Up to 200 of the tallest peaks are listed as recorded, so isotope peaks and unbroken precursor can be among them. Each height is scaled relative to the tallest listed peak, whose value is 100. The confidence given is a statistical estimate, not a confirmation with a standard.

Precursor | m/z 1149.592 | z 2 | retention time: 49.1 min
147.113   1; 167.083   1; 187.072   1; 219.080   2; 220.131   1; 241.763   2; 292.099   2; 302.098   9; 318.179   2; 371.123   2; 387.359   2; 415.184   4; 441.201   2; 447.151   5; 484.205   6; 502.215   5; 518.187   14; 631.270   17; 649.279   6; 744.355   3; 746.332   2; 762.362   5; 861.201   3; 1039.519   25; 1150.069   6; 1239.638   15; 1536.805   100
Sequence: DDALSFIPSISLPSNAASFAFK (confidence 0.90)
Modified residues: none
Calculated monoisotopic mass: 2297.1580 Da
Bond coverage: 8 of 21
Peak identities: 147.113 = y(1); 1039.519 = y(10); 1239.638 = y(12); 1536.805 = y(15); 302.098 = b(3); 415.184 = b(4); 502.215 = b(5); 649.279 = b(6); 762.362 = b(7); 484.205 = b(5)-H2O; 631.270 = b(6)-H2O; 744.355 = b(7)-H2O; 187.072 = int(DA)

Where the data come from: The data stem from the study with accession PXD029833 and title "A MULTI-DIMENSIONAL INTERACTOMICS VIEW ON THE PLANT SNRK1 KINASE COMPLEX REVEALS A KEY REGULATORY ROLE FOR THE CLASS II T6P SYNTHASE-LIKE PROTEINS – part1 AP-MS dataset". Organism: Arabidopsis thaliana. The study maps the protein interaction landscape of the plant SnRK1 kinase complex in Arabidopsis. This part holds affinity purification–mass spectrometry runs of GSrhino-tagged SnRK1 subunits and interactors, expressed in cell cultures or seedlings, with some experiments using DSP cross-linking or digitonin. Peptides were generated by digestion with trypsin.